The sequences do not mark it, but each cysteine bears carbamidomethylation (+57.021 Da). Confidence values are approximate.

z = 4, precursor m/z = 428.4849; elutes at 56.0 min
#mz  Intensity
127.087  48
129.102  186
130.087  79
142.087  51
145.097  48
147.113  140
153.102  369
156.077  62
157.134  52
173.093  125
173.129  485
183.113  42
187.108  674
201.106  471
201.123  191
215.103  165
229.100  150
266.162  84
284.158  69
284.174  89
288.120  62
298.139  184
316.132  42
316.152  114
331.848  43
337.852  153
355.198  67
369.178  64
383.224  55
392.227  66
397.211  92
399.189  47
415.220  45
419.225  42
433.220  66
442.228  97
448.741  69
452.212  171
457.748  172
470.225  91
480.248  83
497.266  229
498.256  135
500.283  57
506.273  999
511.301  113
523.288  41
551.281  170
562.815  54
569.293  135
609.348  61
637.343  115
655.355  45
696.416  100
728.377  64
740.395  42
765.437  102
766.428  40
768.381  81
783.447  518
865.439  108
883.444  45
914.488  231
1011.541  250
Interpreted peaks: [(147.113, "y1 +K"), (284.174, "y2 +H"), (511.301, "y4 +NI"), (696.416, "y6 +GK"), (783.447, "y7 +S"), (392.227, "y7++"), (914.488, "y8 +M"), (457.748, "y8++"), (1011.541, "y9 +P"), (506.273, "y9++"), (337.852, "y9+++"), (562.815, "y10++ +I"), (215.103, "b2 +DV"), (316.152, "b3 +T"), (415.220, "b4 +V"), (129.102, "y1-H2O"), (130.087, "y1-NH3"), (266.162, "y2-H2O"), (765.437, "y7-H2O"), (766.428, "y7-NH3"), (383.224, "y7-H2O++"), (448.741, "y8-H2O++"), (497.266, "y9-H2O++"), (298.139, "b3-H2O"), (397.211, "b4-H2O"), (498.256, "b5-H2O"), (569.293, "b6-H2O"), (187.108, "a2"), (145.097, "internal-TA-CO"), (173.093, "internal-TA"), (173.129, "internal-VT-CO"), (183.113, "internal-VT-H2O"), (201.106, "internal-PM-CO"), (201.123, "internal-VT"), (229.100, "internal-PM"), (316.132, "internal-PMS")]
Rank 1: DVTVTAIPMSGKNIHK (secure, 99%)
Modified residues: none
Cleavages seen: 11 of 15
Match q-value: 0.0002
Source protein: methylated diphthine methylhydrolase (LOC113492194, A0A7E5VAP7)
Position in protein: 15-30
Protein's organism: Trichoplusia ni
Observed mass: 1709.910 Da

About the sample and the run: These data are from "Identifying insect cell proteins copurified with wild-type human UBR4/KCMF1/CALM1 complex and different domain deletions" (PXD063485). Sampled organism(s): Trichoplusia ni. Experimental condition: strain: High Five cells; material: purified recombinant human UBR4/KCMF1/CALM1 complex with copurified insect proteins; extract: HisTrap affinity and size-exclusion purification. Proteins were proteolysed with Asp-N. Fragmentation: HCD; instrument: Orbitrap Exploris 480.